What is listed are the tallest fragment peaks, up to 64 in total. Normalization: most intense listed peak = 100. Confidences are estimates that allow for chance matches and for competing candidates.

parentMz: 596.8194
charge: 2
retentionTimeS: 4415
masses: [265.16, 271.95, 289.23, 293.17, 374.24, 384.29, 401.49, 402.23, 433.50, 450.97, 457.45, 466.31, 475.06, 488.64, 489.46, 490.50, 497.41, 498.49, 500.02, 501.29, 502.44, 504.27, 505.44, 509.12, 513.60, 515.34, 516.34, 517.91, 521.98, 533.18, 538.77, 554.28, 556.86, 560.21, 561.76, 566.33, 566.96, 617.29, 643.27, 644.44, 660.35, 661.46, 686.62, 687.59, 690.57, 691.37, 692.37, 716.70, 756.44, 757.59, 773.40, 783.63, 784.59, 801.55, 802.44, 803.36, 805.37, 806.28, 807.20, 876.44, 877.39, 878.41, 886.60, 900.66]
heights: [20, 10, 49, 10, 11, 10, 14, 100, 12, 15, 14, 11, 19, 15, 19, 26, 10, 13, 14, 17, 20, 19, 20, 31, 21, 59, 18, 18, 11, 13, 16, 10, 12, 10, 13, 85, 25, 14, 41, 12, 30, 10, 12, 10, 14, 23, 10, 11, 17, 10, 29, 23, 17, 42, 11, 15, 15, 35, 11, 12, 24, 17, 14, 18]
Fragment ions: y2 (289.23), y3 (402.23), y4 (515.34), y5 (686.62), y6 (801.55), y6++ (401.49), y7 (900.66), b2 (293.17), y3-H2O (384.29), b3-H2O (374.24), b5-H2O (660.35), b6-H2O (773.40), b7-H2O (886.60), a2 (265.16), y4 isotope (516.34), b5-H2O isotope (661.46), y6 isotope (802.44)
Best hit: EYVDK[Carbamyl]IINR, highly likely
Formula: C52H85N15O17
Precursor mass error: -0.5 ppm
Cleavages seen: 6 of 8

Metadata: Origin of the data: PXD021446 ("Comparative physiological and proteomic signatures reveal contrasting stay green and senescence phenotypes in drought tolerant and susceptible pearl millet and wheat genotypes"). Species listed for the study: Triticum aestivum and [Pennisetum] glaucum subsp. monodii. Comparative physiological and proteomic study of drought stress responses in drought-tolerant and susceptible genotypes of pearl millet (843-22B, ICTP8203) and wheat (White Fife, TRI 5630). Roots, leaves and seeds were collected from well-watered control and drought-stressed plants with four biological replicates per condition to define stay-green and senescence proteome signatures. Sample conditions: extract: total protein, SDS-PAGE pre-fractionated, in-gel tryptic digest. Enzyme used for proteolysis: trypsin. Run on LTQ Orbitrap Elite, fragmented with CID. The fragment scans are low resolution (about ±0.5 m/z).